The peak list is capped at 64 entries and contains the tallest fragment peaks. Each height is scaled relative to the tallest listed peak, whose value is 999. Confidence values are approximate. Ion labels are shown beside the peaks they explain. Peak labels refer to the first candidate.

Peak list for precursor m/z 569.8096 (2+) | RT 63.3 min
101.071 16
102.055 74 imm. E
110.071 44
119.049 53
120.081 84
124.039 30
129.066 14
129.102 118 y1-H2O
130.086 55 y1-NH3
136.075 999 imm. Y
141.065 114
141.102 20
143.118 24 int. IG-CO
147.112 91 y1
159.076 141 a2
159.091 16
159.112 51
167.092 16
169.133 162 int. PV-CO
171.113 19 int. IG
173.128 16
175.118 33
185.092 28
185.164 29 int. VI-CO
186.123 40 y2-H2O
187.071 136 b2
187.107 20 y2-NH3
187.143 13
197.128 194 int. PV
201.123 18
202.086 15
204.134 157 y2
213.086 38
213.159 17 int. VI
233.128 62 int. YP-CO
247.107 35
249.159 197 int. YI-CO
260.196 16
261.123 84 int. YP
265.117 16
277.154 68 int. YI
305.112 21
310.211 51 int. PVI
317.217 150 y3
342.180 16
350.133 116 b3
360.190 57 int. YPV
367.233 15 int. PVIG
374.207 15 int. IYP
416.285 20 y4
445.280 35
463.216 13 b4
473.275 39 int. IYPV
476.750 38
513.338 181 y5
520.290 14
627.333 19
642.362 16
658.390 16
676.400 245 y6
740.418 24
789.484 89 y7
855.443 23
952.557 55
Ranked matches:
#1 GEYIYPVIGK, very strong, 99%
Formula: C55H83N11O15
Calculated mass: 1137.6070 Da
Matched intensity: 79%
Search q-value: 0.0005
From protein: Uncharacterized protein (Bma-dig-1, A0A4E9F4E4)
Organism: Brugia malayi
Observed mass: 1137.605 Da

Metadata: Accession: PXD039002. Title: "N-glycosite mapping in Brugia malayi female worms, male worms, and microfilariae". The sample under study is from Brugia malayi. Conditions of this sample: material: microfilariae; time: microfilariae; treatment: PNGase F deglycosylation in 18O water; extract: total tryptic peptides (no enrichment). Protease for the digest: trypsin. Fragmentation was carried out by HCD, with Q Exactive as the instrument.